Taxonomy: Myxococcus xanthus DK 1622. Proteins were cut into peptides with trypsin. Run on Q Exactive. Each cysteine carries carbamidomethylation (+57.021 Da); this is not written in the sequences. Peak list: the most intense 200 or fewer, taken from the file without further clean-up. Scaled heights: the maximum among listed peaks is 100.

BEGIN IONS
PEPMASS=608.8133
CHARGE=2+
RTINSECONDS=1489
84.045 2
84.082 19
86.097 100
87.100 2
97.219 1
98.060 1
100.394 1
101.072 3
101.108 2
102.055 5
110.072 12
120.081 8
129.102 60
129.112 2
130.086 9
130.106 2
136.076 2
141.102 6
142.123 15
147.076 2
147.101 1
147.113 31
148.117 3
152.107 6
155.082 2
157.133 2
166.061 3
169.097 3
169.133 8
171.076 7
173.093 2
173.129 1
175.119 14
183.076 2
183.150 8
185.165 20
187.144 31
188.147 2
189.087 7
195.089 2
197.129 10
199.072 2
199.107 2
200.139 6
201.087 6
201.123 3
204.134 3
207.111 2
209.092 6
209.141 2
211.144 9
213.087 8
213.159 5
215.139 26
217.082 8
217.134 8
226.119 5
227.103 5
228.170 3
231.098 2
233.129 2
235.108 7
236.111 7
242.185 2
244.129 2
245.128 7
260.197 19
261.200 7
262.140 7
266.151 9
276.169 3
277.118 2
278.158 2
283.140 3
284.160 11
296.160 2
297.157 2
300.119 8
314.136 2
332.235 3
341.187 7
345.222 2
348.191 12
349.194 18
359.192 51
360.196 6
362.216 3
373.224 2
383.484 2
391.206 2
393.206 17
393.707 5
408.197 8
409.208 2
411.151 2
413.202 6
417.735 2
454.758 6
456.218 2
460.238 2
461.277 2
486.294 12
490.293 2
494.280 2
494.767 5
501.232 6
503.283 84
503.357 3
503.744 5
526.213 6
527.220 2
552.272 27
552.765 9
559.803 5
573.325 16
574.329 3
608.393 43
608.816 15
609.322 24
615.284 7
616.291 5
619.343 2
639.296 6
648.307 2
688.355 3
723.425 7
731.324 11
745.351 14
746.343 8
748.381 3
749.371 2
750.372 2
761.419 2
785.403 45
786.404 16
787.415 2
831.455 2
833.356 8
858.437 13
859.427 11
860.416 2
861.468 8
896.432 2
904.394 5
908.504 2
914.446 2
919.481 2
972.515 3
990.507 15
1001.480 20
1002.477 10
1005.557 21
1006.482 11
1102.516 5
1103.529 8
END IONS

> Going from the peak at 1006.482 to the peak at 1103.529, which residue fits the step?
The spacing comes out at 97.047. That corresponds to proline (P), residue mass 97.053.

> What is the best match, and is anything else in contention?
IPFKDAADPDK
Chance of being right: 99%

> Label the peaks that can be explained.
147.113 = y(1), 262.140 = y(2), 359.192 = y(3), 731.324 = y(7), 1006.482 = y(9), 503.744 = y(9)²⁺, 1103.529 = y(10), 552.272 = y(10)²⁺, 211.144 = b(2), 858.437 = b(8), 129.102 = y(1)-H2O, 130.086 = y(1)-NH3, 244.129 = y(2)-H2O, 183.150 = a(2), 608.816 = prec²⁺, 373.224 = int. PFK, 84.082 = immonium K-NH3, 86.097 = immonium L/I, 101.108 = immonium K, 120.081 = immonium F, 87.100 = immonium L/I+i, 130.106 = y(1)-H2O+i, 148.117 = y(1)+i, 360.196 = y(3)+i
Likely co-fragmented peptide: IVPGQHQLAVR/2 at m/z 609.36, with 175.119 = y(1), 213.159 = b(2), 345.222 = y(3), 723.425 = y(6), 908.504 = y(8), 1005.557 = y(9)